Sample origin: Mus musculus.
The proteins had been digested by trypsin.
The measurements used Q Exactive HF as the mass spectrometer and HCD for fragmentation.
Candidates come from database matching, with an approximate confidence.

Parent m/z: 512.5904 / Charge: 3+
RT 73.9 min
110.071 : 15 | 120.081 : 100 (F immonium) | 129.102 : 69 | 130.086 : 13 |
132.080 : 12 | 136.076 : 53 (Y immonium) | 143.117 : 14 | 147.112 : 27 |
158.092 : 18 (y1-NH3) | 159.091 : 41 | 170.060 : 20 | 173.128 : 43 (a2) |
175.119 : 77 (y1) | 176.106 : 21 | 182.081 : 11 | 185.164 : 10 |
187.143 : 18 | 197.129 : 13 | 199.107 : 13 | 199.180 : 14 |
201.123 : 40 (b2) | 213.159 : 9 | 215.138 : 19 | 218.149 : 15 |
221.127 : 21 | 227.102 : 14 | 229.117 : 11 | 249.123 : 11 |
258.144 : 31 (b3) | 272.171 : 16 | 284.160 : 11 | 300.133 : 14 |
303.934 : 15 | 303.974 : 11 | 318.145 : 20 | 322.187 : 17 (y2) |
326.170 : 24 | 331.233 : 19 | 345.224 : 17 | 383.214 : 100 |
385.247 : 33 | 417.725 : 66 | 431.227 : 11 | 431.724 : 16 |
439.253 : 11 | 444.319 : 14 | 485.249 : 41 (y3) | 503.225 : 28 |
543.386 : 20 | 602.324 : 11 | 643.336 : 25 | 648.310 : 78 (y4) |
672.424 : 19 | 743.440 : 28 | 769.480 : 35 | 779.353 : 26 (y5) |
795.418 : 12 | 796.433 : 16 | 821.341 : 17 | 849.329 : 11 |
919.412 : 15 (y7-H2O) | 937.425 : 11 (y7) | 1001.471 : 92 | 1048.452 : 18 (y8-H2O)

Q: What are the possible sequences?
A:
* ISGLVEGTMYYFR (99%)

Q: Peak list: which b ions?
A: b2 and b3.

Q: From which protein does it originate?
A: Titin (Ttn, A2ASS6), residues 31387 to 31399.

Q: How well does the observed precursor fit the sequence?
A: Compared with the calculated m/z (512.5903), the error amounts to +0.2 ppm.

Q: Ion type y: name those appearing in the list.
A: y1, y2, y3, y4, y5 and y7.